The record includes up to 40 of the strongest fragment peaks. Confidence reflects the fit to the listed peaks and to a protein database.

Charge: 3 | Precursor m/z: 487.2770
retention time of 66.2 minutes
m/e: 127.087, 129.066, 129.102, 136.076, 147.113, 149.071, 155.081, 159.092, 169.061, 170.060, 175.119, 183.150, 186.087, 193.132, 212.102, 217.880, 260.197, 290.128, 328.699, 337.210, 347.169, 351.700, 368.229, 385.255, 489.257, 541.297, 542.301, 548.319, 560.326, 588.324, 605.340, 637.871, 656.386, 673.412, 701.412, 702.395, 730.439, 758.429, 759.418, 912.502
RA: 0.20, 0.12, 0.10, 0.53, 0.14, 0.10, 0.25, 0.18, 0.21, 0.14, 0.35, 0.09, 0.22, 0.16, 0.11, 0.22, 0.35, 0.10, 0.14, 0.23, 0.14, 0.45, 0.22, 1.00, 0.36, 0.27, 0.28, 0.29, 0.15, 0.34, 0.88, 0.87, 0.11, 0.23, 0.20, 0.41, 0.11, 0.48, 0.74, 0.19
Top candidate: GQFRVIGPGYPIR
Confidence in the match: 99%
Lower-ranked matches: nothing close
Formula: C68H106N20O16; Theoretical neutral mass: 1458.8096 Da; Mass error: -0.3 ppm; Matched intensity: 77%; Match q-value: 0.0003; Protein: Myelin-oligodendrocyte glycoprotein (Mog, Q61885); Location: 29-41; Measured neutral mass: 1458.809 Da; Specificity: one end was not made by the enzyme; Order not fixed by the main ion series: G1-Q2, F3-R4, P11-I12
Fragment ions:
* 127.087 = int(GP-CO)
* 136.076 = imm. Y
* 155.081 = int(GP)
* 169.061 = b2-NH3
* 175.119 = y1
* 186.087 = b2
* 193.132 = y3++
* 212.102 = int(GPG)
* 351.700 = y6++
* 368.229 = y3-NH3
* 385.255 = y3
* 489.257 = b4
* 548.319 = y4
* 560.326 = a5
* 588.324 = b5
* 605.340 = y5
* 637.871 = y11++
* 673.412 = a6
* 701.412 = b6
* 702.395 = y6
* 730.439 = a7
* 758.429 = b7
* 759.418 = y7
* 912.502 = b9

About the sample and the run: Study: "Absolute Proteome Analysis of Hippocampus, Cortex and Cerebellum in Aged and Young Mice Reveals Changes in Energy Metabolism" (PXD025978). The sample was taken from Mus musculus. Sample details: strain: C57BL/10J; extract: SDS lysate, MED FASP LysC and trypsin digest. Protein digestion was performed with trypsin. The instrument in this experiment was Q Exactive HF; ions were fragmented by HCD.